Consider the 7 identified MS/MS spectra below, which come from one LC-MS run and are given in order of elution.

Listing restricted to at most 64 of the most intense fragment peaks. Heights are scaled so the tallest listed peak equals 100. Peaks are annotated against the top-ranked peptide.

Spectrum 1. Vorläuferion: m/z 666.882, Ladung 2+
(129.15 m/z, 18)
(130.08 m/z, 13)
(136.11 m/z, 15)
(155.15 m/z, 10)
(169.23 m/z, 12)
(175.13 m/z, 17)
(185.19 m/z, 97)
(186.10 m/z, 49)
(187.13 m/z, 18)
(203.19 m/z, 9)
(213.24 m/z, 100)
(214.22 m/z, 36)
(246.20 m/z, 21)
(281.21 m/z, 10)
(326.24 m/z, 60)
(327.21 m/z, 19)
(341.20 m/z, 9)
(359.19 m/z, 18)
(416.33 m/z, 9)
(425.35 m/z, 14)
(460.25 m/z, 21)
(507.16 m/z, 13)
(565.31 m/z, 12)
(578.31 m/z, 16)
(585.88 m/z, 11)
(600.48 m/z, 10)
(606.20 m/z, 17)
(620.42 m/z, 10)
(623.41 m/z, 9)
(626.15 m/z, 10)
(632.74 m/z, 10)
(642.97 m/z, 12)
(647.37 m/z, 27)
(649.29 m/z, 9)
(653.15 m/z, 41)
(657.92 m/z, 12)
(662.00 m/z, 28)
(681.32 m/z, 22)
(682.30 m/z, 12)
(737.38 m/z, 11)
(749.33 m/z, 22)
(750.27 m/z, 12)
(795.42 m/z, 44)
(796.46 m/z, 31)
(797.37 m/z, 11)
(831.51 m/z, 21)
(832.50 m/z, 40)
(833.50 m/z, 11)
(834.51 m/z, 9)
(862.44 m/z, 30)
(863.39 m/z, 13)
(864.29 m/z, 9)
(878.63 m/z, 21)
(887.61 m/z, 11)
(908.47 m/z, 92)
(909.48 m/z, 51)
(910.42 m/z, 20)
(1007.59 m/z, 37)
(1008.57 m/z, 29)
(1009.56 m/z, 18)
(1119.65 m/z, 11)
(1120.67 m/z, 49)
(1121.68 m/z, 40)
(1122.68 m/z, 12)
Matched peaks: [(578.31, "y_6"), (681.32, "y_7 +C"), (341.20, "y_7++"), (795.42, "y_8 +N"), (908.47, "y_9 +L"), (1007.59, "y_10 +V"), (1120.67, "y_11 +L"), (213.24, "b_2 +LV"), (326.24, "b_3 +L"), (425.35, "b_4 +V"), (129.15, "y_1-H2O"), (416.33, "y_4-H2O"), (185.19, "a_2"), (657.92, "p-H2O++"), (682.30, "y_7 13C"), (909.48, "y_9 13C"), (1008.57, "y_10 13C"), (1121.68, "y_11 13C")]
Sequence: LVLVLNCGSSSLK 90%

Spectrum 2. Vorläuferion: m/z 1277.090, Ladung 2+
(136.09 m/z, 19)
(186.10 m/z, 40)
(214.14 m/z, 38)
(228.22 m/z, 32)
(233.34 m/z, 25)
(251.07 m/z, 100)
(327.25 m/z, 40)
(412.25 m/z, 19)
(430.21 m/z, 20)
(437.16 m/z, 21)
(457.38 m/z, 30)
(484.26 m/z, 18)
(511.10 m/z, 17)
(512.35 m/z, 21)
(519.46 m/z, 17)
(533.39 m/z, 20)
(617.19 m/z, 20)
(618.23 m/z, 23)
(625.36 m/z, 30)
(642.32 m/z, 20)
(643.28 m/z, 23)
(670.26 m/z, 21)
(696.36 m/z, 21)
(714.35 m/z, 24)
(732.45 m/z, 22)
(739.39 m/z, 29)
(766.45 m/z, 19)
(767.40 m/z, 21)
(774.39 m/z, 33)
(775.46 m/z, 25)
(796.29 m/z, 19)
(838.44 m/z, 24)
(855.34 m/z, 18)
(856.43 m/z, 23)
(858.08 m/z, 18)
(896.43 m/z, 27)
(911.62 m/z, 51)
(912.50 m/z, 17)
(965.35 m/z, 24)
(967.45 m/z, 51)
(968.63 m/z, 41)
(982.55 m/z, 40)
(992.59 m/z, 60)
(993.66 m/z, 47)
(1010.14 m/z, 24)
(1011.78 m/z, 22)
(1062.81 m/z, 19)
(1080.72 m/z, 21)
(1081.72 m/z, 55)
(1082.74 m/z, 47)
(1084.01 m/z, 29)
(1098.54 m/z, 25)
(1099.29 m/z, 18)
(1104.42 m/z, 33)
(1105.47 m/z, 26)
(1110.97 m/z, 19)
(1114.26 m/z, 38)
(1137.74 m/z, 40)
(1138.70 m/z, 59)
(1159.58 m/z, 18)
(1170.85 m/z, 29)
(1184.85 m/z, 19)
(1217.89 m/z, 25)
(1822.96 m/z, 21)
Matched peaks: [(533.39, "y_4"), (696.36, "y_5 +Y"), (767.40, "y_6 +A"), (896.43, "y_7 +E"), (967.45, "y_8 +A"), (911.62, "y_15++"), (1062.81, "y_18++ +TSN"), (1114.26, "y_19++ +C"), (1170.85, "y_20++ +L"), (214.14, "b_2 +NV"), (327.25, "b_3 +L"), (430.21, "b_4 +C"), (618.23, "b_6 +TS"), (732.45, "b_7 +N"), (992.59, "b_9 +PY"), (412.25, "b_4-H2O"), (714.35, "b_7-H2O"), (186.10, "a_2"), (1104.42, "y_9 or b_10-NH3"), (136.09, "immonium Y"), (993.66, "b_9 13C")]
Sequence: NVLCTSNPYESQLHAEAYEWAK 90%

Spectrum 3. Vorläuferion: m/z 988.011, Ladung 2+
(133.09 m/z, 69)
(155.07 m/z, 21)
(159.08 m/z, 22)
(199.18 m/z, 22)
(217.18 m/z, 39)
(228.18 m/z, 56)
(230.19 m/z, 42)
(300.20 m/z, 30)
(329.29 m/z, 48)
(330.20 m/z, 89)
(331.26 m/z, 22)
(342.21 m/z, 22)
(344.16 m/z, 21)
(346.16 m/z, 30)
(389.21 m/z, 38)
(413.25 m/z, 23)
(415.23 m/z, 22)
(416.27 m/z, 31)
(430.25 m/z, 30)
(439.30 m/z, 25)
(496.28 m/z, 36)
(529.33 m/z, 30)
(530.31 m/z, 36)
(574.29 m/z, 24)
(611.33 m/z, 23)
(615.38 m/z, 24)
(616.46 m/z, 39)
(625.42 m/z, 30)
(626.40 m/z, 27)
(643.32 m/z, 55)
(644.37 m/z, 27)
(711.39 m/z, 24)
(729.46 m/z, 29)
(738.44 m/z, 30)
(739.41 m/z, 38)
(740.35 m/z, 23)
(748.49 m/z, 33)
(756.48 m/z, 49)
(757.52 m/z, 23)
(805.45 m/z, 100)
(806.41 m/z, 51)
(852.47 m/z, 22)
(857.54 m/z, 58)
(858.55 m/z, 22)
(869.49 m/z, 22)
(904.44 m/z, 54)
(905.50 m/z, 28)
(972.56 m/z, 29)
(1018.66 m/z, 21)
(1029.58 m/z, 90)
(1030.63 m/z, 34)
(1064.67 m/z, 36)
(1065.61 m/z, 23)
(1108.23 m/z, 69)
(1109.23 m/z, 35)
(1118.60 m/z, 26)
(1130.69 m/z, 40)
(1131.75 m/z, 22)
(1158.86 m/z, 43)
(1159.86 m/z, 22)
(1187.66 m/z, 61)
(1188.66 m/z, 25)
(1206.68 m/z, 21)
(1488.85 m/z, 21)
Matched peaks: [(430.25, "y_4"), (529.33, "y_5 +V"), (616.46, "y_6 +S"), (729.46, "y_7 +L"), (857.54, "y_9 +GA"), (972.56, "y_10 +D"), (1029.58, "y_11 +G"), (1130.69, "y_12 +T"), (1187.66, "y_13 +G"), (217.18, "b_2 +IC"), (330.20, "b_3 +L"), (1118.60, "b_11"), (228.18, "y_2-H2O"), (300.20, "y_3-NH3"), (413.25, "y_4-NH3"), (711.39, "y_7-H2O"), (199.18, "b_2-H2O"), (415.23, "a_4"), (530.31, "a_5"), (858.55, "y_9 13C"), (1030.63, "y_11 13C"), (1131.75, "y_12 13C"), (1188.66, "y_13 13C")]
Sequence: ICLIDETGTGDGALSVLAAR 90%

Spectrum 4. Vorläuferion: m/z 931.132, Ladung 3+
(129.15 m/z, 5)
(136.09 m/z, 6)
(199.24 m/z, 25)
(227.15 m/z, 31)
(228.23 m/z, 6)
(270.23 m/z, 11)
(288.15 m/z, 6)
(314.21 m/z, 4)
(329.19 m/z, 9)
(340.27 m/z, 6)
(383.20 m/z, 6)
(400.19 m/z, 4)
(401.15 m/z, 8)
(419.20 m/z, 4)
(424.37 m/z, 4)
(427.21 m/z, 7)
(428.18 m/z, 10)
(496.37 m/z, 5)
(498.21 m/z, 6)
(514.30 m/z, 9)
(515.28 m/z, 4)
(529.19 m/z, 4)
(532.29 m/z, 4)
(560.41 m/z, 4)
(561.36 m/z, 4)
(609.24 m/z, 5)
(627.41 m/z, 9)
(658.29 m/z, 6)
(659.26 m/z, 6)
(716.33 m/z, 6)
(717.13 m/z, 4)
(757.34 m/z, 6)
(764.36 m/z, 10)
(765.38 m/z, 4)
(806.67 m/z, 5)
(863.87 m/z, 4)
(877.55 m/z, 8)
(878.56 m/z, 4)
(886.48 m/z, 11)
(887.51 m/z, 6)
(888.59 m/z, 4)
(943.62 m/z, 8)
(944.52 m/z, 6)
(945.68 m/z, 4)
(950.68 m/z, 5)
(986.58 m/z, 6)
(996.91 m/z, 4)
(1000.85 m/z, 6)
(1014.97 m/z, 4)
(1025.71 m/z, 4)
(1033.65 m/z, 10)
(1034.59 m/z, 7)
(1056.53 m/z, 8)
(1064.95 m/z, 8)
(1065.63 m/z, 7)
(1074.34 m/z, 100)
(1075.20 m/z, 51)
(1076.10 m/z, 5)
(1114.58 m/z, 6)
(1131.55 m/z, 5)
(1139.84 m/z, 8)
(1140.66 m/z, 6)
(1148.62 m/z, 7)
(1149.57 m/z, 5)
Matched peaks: [(498.21, "y_4"), (627.41, "y_5 +E"), (764.36, "y_6 +H"), (877.55, "y_7 +L"), (1033.65, "y_9 +GV"), (1148.62, "y_10 +D"), (1025.71, "y_19++"), (1074.34, "y_20++ +P"), (1139.84, "y_21++ +M"), (227.15, "b_2 +IL"), (340.27, "b_3 +L"), (427.21, "b_4 +S"), (514.30, "b_5 +S"), (129.15, "y_1-H2O"), (609.24, "y_5-H2O"), (496.37, "b_5-H2O"), (199.24, "a_2"), (136.09, "immonium Y"), (515.28, "b_5 13C"), (765.38, "y_6 13C"), (878.56, "y_7 13C"), (1034.59, "y_9 13C"), (1149.57, "y_10 13C")]
Sequence: ILLSSMPGCAVTEVEIDGVLHEYSTK 90%

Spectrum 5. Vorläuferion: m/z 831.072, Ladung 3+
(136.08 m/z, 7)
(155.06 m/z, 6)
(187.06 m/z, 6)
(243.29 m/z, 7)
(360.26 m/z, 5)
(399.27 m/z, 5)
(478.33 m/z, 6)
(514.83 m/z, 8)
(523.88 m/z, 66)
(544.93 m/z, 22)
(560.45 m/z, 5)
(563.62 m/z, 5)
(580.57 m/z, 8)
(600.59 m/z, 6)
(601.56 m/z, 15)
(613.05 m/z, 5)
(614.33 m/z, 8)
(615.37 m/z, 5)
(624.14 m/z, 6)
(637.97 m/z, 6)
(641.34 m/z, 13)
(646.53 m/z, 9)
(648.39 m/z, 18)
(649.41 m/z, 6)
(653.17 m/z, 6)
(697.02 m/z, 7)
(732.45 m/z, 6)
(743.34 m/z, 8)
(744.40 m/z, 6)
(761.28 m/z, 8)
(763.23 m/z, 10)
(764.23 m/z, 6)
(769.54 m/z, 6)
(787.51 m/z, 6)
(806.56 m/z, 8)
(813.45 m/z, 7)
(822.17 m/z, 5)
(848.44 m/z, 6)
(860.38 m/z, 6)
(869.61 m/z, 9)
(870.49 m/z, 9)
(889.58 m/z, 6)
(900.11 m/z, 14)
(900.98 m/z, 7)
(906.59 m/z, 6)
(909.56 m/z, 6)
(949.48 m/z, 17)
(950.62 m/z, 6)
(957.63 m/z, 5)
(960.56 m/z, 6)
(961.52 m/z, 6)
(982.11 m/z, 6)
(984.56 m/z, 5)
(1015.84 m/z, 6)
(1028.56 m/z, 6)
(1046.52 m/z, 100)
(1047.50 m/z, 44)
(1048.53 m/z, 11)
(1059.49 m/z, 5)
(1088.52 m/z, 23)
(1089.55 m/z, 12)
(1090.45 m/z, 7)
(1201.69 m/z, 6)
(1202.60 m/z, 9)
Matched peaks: [(478.33, "y_4"), (648.39, "y_6 +GL"), (949.48, "y_9 +GED"), (1046.52, "y_10 +P"), (523.88, "y_10++"), (580.57, "y_11++ +L"), (614.33, "b_5"), (761.28, "b_6 +M[+15.9949]"), (860.38, "b_7 +V"), (1088.52, "b_9 +LD"), (544.93, "b_9++"), (1201.69, "b_10 +L"), (601.56, "b_10++"), (1028.56, "y_10-H2O"), (743.34, "b_6-H2O"), (763.23, "b_13-H2O++ or y_7"), (649.41, "y_6 13C"), (950.62, "y_9 13C"), (1047.50, "y_10 13C"), (1089.55, "b_9 13C")]
Sequence: ESFHLM[+15.9949]VLDLMLPGEDGLSICR 90%

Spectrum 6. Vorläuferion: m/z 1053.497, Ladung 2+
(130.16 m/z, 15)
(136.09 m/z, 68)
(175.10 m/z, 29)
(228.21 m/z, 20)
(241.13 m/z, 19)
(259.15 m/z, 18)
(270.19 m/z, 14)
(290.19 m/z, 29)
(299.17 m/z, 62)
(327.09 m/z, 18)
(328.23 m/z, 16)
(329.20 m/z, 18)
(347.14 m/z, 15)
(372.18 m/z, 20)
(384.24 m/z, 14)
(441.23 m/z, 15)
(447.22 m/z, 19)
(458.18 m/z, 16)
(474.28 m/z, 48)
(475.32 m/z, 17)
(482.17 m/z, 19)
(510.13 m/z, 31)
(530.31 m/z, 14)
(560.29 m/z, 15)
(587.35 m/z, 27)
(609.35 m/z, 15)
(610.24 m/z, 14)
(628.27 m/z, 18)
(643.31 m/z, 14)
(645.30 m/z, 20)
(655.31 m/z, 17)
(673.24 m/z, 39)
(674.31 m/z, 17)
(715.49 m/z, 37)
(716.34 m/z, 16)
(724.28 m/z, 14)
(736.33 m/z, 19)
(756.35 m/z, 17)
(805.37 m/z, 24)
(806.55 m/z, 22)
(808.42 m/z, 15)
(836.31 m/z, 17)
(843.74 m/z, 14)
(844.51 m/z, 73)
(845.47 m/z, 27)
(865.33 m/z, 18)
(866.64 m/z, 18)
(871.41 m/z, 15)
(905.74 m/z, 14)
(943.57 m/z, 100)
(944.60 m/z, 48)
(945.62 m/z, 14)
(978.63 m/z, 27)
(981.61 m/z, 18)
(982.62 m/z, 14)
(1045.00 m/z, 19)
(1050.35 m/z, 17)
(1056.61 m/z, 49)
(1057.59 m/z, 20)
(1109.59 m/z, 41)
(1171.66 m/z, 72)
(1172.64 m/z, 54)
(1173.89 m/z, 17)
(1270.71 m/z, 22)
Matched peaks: [(175.10, "y_1 +R"), (290.19, "y_2 +D"), (474.28, "y_4 +AI"), (587.35, "y_5 +L"), (715.49, "y_6 +Q"), (844.51, "y_7 +E"), (943.57, "y_8 +V"), (1056.61, "y_9 +I"), (1171.66, "y_10 +D"), (1270.71, "y_11 +V"), (327.09, "b_2 +YY"), (384.24, "b_3 +G"), (441.23, "b_4 +G"), (673.24, "b_6 +CE"), (836.31, "b_7 +Y"), (1050.35, "b_9 +VD"), (655.31, "b_6-H2O"), (299.17, "a_2"), (645.30, "a_6"), (475.32, "y_4 13C"), (674.31, "b_6 13C"), (716.34, "y_6 13C"), (845.47, "y_7 13C"), (944.60, "y_8 13C"), (1057.59, "y_9 13C"), (1172.64, "y_10 13C")]
Sequence: YYGGCEYVDIVEQLAIDR 90%

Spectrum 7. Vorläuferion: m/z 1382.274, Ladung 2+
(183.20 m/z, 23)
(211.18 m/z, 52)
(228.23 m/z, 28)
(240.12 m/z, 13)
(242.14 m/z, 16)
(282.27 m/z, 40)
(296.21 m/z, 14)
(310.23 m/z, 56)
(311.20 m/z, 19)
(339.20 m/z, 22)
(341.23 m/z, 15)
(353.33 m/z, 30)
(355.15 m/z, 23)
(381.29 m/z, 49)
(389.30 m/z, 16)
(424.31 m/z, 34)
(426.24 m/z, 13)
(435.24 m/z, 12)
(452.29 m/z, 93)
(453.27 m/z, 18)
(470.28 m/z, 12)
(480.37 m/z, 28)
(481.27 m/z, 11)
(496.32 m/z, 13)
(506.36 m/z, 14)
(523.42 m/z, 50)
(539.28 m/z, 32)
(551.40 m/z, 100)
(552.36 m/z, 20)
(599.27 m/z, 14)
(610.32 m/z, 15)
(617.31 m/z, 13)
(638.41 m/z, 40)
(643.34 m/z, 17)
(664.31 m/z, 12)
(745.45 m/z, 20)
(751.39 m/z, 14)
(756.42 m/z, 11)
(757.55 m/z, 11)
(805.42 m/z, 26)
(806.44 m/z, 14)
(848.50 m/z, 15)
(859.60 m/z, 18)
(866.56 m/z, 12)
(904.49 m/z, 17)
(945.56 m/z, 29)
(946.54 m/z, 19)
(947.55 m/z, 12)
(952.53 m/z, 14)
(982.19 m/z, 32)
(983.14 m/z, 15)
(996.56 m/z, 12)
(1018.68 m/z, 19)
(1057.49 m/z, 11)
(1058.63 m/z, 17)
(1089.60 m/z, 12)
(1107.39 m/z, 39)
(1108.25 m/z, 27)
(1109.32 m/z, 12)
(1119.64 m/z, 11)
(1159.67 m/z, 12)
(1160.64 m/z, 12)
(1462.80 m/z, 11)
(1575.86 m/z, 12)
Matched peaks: [(389.30, "y_3 +IEK"), (745.45, "y_6 +EQV"), (945.56, "y_8 +SI"), (1058.63, "y_9 +L"), (1159.67, "y_10 +T"), (1462.80, "y_13 +DST"), (1575.86, "y_14 +L"), (1107.39, "y_21++"), (242.14, "b_3 +AVA"), (339.20, "b_4 +P"), (452.29, "b_5 +L"), (551.40, "b_6 +V"), (1089.60, "b_12"), (470.28, "y_4-H2O"), (599.27, "y_5-NH3"), (424.31, "a_5"), (523.42, "a_6"), (453.27, "b_5 13C"), (552.36, "b_6 13C"), (946.54, "y_8 13C")]
Sequence: AVAPLVPAADALVLDSTTLSIEQVIEK 90%
Calculated monoisotopic mass: 2762.5317 Da

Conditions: The proteins were cleaved with trypsin. Spectra were acquired by HCD fragmentation; the instrument was Orbitrap Fusion. Fragments were measured at unit resolution, so match them within 0.5 m/z.